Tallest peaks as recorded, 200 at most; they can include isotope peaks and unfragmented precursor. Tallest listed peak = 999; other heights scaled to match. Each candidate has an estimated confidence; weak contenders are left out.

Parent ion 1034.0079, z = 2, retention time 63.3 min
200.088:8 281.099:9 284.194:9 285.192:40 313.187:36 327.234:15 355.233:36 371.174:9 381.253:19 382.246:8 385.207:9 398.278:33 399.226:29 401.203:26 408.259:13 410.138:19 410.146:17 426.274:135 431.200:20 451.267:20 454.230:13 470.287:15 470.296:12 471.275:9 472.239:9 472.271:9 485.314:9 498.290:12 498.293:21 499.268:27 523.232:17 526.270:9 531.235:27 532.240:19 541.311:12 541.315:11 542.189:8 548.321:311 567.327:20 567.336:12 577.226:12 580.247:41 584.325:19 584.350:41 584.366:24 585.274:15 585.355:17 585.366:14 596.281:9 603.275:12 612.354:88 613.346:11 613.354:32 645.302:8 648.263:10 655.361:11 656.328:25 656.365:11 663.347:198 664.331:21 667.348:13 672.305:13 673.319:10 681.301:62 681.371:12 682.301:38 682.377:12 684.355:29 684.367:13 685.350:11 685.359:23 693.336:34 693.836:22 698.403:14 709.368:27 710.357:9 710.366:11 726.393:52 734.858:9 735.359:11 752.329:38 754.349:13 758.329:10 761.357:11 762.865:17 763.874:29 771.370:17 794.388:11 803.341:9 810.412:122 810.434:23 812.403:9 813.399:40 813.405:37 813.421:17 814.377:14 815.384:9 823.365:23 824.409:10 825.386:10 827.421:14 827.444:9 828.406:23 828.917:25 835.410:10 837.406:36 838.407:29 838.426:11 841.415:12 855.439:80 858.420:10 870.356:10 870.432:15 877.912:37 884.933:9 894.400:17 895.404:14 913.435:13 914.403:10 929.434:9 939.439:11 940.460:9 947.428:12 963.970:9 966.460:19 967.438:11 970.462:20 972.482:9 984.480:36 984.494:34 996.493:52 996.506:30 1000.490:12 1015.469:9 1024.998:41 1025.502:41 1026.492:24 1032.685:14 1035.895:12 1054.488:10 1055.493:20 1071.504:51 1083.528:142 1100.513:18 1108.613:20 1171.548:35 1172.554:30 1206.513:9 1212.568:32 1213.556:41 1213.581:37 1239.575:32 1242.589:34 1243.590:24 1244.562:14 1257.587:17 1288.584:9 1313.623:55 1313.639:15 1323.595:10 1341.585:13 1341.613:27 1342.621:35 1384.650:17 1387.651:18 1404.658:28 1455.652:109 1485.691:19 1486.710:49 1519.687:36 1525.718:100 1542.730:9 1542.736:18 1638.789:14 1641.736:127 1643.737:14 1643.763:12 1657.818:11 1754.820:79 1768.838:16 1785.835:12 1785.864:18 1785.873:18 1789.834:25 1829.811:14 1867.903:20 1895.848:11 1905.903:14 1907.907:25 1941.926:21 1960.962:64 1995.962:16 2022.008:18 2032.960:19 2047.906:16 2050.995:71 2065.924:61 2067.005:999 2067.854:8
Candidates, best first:
1) AAGLLWNEESWFDPYLR, near certain
Calculated monoisotopic mass: 2065.9898 Da
Precursor mass error: +5.5 ppm
Share of listed intensity explained: 53%
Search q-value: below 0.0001
Measured neutral mass: 2066.001 Da
Order not shown by the fragments: A2-G3, Y15-R17
Peak assignments: 2067.005 p; 548.321 y4; 663.347 y5; 1083.528 y8; 426.274 b5; 1641.736 y12; 810.412 y6; 1455.652 y11; 612.354 b6; 855.439 b8; 1754.820 y13; 726.393 b7; 996.493 y7; 1071.504 b10; 1025.502 p-H2O++ isotope; 1024.998 p-H2O++; 285.192 a4; 877.912 y13++; 1213.581 y9 isotope; 984.480 b9; 355.233 AGLL internal; 313.187 b4; 1519.687 b13; 1342.621 y10 isotope; 398.278 a5; 613.354 b6 isotope; 1239.575 b11-H2O; 1212.568 y9; 1404.658 b12; 1341.613 y10; 709.368 b7-NH3; 1907.907 y15-NH3; 451.267 y3; 1867.903 y14; 966.460 b9-H2O; 1257.587 b11; 1995.962 y16; 698.403 a7; 408.259 b5-H2O; 710.366 b7-NH3 isotope; 1323.595 y10-H2O; 1054.488 b10-NH3; 827.444 a8

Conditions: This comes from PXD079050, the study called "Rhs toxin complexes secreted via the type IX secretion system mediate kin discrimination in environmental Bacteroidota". In terms of species, the sample is from Chryseobacterium nematophagum. Experimental condition: material: culture supernatant (secreted proteins); time: overnight culture; extract: TCA precipitation. Protease: trypsin. Measurements were performed with timsTOF HT as the instrument.